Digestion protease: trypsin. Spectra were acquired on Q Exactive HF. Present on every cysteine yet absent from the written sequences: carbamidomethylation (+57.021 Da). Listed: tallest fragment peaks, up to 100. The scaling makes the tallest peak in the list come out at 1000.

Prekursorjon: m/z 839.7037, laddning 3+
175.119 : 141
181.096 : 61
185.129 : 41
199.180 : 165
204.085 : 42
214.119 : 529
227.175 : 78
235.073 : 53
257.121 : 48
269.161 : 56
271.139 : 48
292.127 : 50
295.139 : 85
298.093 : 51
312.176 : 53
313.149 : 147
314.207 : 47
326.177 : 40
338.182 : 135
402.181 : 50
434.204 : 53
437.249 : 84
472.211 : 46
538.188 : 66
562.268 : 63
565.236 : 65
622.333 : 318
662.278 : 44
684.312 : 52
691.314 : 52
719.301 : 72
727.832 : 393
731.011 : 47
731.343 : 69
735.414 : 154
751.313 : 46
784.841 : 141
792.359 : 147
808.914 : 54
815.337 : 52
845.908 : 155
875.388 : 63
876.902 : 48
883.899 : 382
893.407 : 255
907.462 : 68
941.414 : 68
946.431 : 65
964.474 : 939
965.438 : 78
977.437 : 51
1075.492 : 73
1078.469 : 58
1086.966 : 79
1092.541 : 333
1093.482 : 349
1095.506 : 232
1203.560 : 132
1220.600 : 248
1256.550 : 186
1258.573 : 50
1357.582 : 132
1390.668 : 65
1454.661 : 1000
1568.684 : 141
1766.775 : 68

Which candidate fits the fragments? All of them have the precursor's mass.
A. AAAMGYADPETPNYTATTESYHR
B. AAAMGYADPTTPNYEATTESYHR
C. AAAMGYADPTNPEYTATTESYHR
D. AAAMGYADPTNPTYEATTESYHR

D - AAAMGYADPTNPTYEATTESYHR. Ion matches (b and y): 15 for A, 18 for B, 19 for C and 21 for D.

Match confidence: 0.99
Peak assignments: 1454.661 is y12, 214.119 is b3, 727.832 is y12²⁺, 883.899 is y15²⁺, 1093.482 is y9, 893.407 is y7, 1256.550 is y10, 792.359 is y6, 313.149 is internal PTN, 175.119 is y1, 784.841 is y13²⁺, 1568.684 is y13, 1357.582 is y11, 295.139 is internal PTN-H2O, 1086.966 is y19²⁺, 1075.492 is y9-H2O, 941.414 is y16²⁺, 1766.775 is y15, 946.431 is y8-H2O, 565.236 is b6, 875.388 is y7-H2O, 562.268 is y4, 1078.469 is y19-NH3²⁺, 312.176 is y2, 691.314 is y5, 402.181 is b5, 292.127 is internal GYA, 751.313 is b8